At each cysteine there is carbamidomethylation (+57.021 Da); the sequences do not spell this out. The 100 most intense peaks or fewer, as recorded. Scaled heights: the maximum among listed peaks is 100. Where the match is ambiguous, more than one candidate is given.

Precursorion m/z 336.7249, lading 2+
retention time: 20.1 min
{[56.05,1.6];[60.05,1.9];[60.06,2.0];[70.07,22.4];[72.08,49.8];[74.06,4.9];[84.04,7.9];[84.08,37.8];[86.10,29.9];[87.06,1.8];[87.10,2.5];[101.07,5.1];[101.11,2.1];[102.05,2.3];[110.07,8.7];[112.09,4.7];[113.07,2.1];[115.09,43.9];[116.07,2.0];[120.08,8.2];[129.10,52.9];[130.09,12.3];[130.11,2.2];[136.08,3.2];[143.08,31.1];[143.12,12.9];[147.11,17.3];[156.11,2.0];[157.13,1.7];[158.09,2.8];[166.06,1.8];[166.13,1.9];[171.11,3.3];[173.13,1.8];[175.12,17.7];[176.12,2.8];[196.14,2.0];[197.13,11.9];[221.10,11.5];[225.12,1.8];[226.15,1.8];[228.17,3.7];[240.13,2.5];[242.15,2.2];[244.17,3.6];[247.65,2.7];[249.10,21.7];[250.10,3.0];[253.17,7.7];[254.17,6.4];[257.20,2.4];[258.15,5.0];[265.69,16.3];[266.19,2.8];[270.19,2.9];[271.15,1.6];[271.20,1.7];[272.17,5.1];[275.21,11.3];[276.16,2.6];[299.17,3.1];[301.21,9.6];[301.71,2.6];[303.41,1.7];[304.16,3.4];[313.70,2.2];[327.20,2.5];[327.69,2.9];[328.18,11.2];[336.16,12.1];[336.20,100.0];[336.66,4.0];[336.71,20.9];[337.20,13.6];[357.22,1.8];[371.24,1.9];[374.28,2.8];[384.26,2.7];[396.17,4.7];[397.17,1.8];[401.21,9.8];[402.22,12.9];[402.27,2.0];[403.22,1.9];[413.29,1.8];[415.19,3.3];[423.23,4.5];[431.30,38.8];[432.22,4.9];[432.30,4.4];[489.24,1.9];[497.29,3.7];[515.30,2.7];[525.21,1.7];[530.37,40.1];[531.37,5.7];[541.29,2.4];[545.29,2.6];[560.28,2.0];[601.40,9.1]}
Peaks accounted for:
72.08  Imm-V
84.08  Imm-K-NH3
101.11  Imm-K
115.09  a2
129.10  y1-H2O
130.09  y1-NH3
130.11  y1-H2O isotope
143.08  b2
147.11  y1
242.15  b3
257.20  y2-H2O
265.69  y5^2
266.19  y5^2 isotope
275.21  y2
299.17  b4
301.21  y6^2
301.71  y6^2 isotope
327.20  internal-AVGV
374.28  y3
384.26  internal-VGVK
413.29  y4-H2O
431.30  y4
530.37  y5
531.37  y5 isotope
601.40  y6
Match: AAVGVKK
Conf.: near certain
Elemental formula: C30H57N9O8
Precursor error: +3.3 ppm
Cleavages seen: 6 of 6
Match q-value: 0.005
Species: Homo sapiens
Precursor neutral mass: 671.435 Da
Residues whose order the peaks leave open: none

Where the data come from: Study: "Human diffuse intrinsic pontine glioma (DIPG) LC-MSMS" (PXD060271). The origin of the sample is Homo sapiens. Sample details: material: cells; extract: anti-Flag immunoprecipitation. The digesting enzyme was trypsin. The instrument was Q Exactive HF, and the fragmentation method was HCD.